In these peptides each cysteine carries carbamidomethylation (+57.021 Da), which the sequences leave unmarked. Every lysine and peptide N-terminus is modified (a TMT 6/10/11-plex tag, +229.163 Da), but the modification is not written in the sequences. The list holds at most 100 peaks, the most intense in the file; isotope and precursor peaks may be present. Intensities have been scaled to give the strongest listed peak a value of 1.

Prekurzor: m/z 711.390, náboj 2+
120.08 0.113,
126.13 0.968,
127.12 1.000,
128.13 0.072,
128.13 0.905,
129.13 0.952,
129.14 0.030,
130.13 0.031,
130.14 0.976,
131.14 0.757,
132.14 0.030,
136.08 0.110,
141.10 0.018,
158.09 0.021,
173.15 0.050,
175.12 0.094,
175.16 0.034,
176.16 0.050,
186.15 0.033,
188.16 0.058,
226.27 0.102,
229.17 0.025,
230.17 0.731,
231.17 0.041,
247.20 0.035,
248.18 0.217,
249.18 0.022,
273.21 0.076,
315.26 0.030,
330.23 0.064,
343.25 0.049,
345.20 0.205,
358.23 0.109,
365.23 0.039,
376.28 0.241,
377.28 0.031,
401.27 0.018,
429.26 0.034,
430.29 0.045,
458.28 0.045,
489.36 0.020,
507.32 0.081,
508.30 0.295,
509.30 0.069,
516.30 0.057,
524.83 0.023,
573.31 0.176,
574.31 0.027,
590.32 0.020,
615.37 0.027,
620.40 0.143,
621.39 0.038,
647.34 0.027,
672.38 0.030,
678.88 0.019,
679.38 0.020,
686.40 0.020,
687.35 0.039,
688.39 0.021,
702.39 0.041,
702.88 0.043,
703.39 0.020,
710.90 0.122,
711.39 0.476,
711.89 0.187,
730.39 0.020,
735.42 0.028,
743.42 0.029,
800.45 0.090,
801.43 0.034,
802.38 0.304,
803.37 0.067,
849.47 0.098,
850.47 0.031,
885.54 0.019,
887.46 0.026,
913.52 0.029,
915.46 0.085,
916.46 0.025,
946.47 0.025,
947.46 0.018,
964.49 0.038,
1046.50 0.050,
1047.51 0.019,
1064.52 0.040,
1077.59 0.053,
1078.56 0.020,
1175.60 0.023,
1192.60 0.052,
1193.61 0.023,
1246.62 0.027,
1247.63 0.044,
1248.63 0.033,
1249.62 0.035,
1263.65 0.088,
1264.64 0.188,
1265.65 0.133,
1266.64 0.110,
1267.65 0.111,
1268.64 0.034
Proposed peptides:
- DLDNDLMK (99%)
Modifications: only the fixed ones; Elemental formula: C55[13C]8H106N12[15N]2O20S; Monoisotopic mass: 1420.7638 Da; Share of listed intensity explained: 73%; Backbone bonds with an ion: 7 of 7; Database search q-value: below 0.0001; Species: Homo sapiens; Measured neutral mass: 1420.765 Da; Order not shown by the fragments: none
Ions assigned: 376.28 (y1 +K) | 507.32 (y2 +M) | 620.40 (y3 +L) | 735.42 (y4 +D) | 849.47 (y5 +N) | 964.49 (y6 +D) | 1077.59 (y7 +L) | 345.20 (b1 +D) | 458.28 (b2 +L) | 573.31 (b3 +D) | 687.35 (b4 +N) | 802.38 (b5 +D) | 915.46 (b6 +L) | 1046.50 (b7 +M) | 946.47 (y6-H2O) | 947.46 (y6-NH3) | 430.29 (a2) | 887.46 (a6) | 702.39 (precursor-H2O(2+)) | 702.88 (precursor-NH3(2+)) | 711.39 (precursor(2+)) | 230.17 (cleaved tag) | 126.13 (tag reporter) | 127.12 (tag reporter) | 128.13 (tag reporter) | 128.13 (tag reporter) | 129.13 (tag reporter) | 129.14 (tag reporter) | 130.13 (tag reporter) | 130.14 (tag reporter) | 131.14 (tag reporter) | 132.14 (tag reporter isotope) | 231.17 (cleaved tag isotope) | 377.28 (y1 isotope) | 574.31 (b3 isotope) | 703.39 (precursor-NH3(2+) isotope) | 711.89 (precursor(2+) isotope) | 803.37 (b5 isotope) | 850.47 (y5 isotope) | 916.46 (b6 isotope) | 1047.51 (b7 isotope)

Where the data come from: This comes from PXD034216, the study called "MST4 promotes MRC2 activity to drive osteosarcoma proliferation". Sample origin: Homo sapiens. The peptides result from digestion with trypsin. Run on Orbitrap Fusion, fragmented with HCD.